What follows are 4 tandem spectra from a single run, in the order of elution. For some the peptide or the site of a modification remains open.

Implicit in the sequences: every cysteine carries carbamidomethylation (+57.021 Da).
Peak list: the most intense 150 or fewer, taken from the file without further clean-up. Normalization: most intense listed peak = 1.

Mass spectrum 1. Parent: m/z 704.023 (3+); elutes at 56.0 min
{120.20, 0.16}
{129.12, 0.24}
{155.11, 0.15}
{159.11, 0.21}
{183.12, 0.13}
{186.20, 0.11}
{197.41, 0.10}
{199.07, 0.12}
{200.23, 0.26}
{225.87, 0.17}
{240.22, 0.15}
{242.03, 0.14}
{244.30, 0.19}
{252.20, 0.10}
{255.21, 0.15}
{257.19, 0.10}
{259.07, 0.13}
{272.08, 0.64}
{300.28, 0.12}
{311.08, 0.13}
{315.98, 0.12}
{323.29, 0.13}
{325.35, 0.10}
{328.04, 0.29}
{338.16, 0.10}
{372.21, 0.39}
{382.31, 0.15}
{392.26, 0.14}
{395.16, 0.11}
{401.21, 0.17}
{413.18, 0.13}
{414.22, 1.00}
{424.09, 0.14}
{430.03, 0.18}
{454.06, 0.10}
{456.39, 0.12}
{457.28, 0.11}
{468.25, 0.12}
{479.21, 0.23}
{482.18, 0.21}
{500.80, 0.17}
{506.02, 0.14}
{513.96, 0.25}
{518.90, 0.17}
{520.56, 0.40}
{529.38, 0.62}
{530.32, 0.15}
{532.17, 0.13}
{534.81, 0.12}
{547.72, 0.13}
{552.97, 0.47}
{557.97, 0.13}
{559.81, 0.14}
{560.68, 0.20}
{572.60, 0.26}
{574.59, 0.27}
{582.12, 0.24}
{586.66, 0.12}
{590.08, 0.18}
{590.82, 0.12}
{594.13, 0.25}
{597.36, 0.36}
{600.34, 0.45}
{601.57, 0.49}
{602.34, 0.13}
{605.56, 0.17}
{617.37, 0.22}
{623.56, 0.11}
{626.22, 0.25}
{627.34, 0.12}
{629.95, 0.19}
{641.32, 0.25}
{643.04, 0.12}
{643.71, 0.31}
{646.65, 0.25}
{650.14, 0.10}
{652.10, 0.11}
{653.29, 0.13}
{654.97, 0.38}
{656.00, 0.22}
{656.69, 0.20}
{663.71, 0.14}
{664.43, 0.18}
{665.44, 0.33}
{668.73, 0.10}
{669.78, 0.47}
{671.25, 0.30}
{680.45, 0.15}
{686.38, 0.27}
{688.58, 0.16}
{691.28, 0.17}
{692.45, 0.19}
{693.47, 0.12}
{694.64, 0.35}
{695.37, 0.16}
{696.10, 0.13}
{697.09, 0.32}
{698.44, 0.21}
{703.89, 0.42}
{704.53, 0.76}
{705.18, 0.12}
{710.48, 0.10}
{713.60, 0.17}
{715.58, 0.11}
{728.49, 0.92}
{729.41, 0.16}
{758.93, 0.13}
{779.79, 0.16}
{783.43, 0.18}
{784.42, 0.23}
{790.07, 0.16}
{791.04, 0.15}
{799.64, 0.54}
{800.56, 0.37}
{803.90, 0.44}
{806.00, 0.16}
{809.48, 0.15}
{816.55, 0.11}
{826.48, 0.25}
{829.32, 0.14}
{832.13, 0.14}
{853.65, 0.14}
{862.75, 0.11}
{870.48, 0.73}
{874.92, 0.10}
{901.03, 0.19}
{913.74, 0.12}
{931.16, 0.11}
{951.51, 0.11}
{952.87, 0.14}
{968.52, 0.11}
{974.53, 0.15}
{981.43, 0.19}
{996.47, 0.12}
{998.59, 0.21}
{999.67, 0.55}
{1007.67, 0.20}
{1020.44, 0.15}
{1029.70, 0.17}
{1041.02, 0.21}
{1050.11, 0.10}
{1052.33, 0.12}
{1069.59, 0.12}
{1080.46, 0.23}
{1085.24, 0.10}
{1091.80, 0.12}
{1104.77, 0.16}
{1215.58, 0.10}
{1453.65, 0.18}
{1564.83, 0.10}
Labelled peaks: 414.22 y4 or b3; 728.49 y7; 870.48 y9; 272.08 y2 or a2; 529.38 y5; 799.64 y8; 600.34 y6; 671.25 b5; 784.42 b6; 998.59 y10; 159.11 Imm-W; 729.41 y7 iso1; 530.32 y5 iso1; 663.71 y13++; 653.29 b5-H2O; 300.28 b2; 1069.59 y11
Rank 1: WINEQIQQAQAAQADAAPR selected as M+1
Reliability: almost certain, 99%

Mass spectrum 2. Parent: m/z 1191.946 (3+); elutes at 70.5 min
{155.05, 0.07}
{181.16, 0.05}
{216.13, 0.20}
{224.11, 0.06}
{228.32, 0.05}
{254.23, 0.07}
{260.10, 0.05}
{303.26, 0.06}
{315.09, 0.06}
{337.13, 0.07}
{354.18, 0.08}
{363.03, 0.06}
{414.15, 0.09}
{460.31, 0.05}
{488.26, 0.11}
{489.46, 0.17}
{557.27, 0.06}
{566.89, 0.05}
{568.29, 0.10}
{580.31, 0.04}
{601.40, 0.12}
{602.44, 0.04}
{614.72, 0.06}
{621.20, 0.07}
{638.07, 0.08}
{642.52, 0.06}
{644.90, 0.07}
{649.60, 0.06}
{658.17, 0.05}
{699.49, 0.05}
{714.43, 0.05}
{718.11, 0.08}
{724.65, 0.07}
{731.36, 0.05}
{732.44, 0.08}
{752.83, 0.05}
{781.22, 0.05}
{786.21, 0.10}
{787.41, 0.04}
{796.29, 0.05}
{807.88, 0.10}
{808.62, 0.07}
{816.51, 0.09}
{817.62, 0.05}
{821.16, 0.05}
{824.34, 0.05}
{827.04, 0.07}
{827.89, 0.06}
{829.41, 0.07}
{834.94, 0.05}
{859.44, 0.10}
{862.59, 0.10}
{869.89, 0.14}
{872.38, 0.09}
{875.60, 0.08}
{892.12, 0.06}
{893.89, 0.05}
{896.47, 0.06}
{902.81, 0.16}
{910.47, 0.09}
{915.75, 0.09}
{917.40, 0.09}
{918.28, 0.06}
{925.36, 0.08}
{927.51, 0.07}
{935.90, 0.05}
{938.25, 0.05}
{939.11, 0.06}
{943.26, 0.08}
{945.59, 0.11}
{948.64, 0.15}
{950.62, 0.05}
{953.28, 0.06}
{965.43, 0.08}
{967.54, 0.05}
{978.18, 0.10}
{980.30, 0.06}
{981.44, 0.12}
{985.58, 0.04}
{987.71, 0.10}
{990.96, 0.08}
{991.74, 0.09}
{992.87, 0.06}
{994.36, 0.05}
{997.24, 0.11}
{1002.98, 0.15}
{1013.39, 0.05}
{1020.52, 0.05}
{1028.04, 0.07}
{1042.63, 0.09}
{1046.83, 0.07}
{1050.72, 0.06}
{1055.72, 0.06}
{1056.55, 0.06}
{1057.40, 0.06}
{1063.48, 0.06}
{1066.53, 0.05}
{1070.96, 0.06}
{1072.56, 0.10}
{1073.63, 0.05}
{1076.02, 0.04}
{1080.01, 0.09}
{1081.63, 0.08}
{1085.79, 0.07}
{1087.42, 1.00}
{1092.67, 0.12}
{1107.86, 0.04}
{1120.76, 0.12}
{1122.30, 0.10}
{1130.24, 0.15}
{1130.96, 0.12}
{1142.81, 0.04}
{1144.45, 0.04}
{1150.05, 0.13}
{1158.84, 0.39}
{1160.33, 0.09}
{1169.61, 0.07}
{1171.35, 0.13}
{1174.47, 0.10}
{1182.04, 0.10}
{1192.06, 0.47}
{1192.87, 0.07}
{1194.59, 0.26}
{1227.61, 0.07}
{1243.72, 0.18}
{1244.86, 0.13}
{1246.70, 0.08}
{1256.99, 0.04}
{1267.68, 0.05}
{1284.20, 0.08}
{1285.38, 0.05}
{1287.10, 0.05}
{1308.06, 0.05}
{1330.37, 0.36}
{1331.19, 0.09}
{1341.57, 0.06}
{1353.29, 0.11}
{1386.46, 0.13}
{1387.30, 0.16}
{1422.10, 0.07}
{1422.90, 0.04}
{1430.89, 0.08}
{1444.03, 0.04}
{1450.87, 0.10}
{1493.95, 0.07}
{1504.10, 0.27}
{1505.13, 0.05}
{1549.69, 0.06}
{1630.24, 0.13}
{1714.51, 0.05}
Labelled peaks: 1087.42 b11; 1158.84 y21++; 1194.59 y22++; 216.13 b2; 1243.72 y23++; 1130.24 y20++; 1386.46 y26++; 1630.24 y31++; 981.44 b20++; 568.29 b6; 862.59 y7; 732.44 y6-NH3; 875.60 y15++; 1169.61 b12-NH3; 315.09 b3; 260.10 y2; 967.54 y17++
Rank 1: TNVPGVYAIGDVAGPPMLAHKAEHEGVLCVETIK selected as M+1
Reliability: less likely, 35%
Alternative assignments: TNVPGVYAIGDVAGPPMLAHKAEHEGVICVETIK selected as M+1 (less likely, 35%)
The sequence fits with Ile and with Leu.

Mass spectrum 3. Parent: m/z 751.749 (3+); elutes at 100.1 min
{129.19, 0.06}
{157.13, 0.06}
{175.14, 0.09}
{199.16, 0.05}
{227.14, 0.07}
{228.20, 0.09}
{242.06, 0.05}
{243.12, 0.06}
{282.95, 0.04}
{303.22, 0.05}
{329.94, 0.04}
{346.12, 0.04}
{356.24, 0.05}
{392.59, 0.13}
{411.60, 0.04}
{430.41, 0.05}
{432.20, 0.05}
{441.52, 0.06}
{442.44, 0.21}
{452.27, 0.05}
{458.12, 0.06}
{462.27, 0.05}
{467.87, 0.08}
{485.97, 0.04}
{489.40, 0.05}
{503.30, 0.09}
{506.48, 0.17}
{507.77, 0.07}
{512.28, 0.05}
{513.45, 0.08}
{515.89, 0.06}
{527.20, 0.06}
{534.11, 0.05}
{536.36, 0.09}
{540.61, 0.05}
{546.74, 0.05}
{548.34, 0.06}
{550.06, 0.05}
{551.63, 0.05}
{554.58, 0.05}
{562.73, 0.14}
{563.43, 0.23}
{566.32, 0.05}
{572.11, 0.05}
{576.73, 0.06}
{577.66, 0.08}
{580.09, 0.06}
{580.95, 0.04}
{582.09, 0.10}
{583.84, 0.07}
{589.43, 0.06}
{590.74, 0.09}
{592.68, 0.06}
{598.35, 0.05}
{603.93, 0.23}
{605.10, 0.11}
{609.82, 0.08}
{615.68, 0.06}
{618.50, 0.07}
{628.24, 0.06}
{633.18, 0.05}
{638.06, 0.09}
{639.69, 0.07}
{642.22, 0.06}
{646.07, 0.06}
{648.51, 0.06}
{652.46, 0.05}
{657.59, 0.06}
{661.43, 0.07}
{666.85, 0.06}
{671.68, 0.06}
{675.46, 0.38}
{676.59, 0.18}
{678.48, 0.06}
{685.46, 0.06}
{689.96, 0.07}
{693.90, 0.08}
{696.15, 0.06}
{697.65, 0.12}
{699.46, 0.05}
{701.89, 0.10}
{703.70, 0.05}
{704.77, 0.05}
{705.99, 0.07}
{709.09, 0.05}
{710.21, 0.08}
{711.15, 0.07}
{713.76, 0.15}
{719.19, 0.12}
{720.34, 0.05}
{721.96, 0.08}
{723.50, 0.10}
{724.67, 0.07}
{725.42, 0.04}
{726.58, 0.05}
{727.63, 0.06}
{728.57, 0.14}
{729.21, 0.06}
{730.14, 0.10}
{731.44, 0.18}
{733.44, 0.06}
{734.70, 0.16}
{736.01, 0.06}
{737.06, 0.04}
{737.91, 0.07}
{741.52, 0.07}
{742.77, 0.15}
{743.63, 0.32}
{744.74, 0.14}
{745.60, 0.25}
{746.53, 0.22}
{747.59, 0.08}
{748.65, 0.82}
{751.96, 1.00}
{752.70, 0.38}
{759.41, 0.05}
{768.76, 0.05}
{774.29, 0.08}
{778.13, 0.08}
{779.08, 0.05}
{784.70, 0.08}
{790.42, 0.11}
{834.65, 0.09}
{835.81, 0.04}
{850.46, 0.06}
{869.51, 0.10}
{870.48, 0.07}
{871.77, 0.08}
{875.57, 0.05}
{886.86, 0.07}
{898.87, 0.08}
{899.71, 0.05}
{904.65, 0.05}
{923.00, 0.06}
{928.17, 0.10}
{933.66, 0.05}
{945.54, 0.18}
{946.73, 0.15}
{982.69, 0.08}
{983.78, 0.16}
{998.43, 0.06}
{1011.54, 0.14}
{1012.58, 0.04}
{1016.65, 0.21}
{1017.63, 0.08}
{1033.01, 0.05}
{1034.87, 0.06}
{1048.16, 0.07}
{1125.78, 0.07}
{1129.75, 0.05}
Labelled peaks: 675.46 y7; 1016.65 y11; 442.44 b8++; 945.54 y10; 676.59 y7 iso1; 506.48 b9++; 1011.54 b9; 790.42 b15++; 928.17 y19++; 175.14 y1; 228.20 y2-H2O; 503.30 y5; 784.70 b7; 871.77 y18++; 774.29 y8; 1017.63 y11 iso1; 303.22 y3; 1129.75 y12; 432.20 y4; 1012.58 b9 iso1
Rank 1: [Carbamyl]-VKQLSNAVQIIAGNVATAEGAR
Reliability: less likely, 35%

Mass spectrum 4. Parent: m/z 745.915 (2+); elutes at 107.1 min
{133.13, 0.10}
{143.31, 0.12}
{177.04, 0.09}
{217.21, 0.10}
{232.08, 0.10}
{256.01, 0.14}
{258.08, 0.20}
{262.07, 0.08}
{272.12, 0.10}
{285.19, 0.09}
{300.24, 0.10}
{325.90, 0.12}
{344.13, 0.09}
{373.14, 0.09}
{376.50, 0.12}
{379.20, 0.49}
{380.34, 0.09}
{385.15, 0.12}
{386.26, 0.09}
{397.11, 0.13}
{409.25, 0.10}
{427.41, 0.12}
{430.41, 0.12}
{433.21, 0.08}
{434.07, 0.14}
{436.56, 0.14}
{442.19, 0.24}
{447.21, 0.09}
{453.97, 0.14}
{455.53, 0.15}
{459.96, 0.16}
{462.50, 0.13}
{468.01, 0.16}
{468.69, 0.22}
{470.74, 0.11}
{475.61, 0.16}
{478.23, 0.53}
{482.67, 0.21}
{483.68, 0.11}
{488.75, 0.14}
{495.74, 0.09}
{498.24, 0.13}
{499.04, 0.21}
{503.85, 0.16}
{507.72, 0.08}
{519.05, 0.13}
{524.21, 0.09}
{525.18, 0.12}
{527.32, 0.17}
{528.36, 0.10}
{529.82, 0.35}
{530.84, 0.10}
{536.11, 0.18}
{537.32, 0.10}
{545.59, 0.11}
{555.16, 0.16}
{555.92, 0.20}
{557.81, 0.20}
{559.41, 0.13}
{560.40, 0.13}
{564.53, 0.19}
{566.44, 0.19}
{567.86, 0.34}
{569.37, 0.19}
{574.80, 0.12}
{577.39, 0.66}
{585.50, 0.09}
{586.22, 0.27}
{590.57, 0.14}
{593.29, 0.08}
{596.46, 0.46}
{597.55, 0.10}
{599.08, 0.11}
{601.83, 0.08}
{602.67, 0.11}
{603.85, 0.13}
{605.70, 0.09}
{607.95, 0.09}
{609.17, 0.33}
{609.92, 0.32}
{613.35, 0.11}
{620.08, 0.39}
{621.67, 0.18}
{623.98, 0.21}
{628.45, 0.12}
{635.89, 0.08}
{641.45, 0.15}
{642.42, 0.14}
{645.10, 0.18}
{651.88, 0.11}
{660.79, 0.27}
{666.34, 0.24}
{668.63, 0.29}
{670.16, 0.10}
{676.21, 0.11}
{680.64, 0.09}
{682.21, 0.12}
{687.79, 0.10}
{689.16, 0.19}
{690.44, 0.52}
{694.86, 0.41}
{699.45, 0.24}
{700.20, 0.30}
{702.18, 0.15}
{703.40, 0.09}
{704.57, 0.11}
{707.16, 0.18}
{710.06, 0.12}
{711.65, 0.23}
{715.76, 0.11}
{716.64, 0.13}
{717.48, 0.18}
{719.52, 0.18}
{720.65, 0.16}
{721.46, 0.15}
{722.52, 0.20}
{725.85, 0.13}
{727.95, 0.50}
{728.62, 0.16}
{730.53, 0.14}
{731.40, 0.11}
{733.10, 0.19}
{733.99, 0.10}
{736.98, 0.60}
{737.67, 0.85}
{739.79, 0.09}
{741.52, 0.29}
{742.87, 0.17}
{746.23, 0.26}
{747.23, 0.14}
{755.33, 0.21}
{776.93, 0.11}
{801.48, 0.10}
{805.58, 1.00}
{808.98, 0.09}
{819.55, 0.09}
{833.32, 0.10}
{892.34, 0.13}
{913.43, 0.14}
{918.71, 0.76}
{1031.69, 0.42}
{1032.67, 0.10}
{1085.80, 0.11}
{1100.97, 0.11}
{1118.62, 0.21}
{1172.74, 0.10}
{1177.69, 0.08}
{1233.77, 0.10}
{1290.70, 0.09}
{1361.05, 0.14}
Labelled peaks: 805.58 y7; 918.71 y8; 577.39 y5; 736.98 precursor-H2O++; 478.23 y4; 690.44 y6; 379.20 y3; 1031.69 y9; 442.19 b5-H2O; 1118.62 y10; 559.41 y5-H2O; 1032.67 y9 iso1; 232.08 y2; 801.48 b8; 1233.77 y11; 373.14 b4; 380.34 y3 iso1
Rank 1: LGSN[Deamidated]SLIDLVVFGR
Reliability: almost certain, 98%

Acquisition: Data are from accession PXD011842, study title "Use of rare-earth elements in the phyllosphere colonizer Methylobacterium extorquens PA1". The sample originates from Methylorubrum extorquens PA1. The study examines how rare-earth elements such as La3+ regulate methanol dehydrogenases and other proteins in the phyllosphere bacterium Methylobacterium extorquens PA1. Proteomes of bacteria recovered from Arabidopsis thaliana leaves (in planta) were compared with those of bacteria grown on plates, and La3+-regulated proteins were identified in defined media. Sample details: strain: PA1; material: bacterial cells; setting: in planta (Arabidopsis thaliana phyllosphere). Digestion enzyme: trypsin. Which instrument and fragmentation? Orbitrap Fusion and HCD. Expect fragment mass errors of up to 0.5 m/z.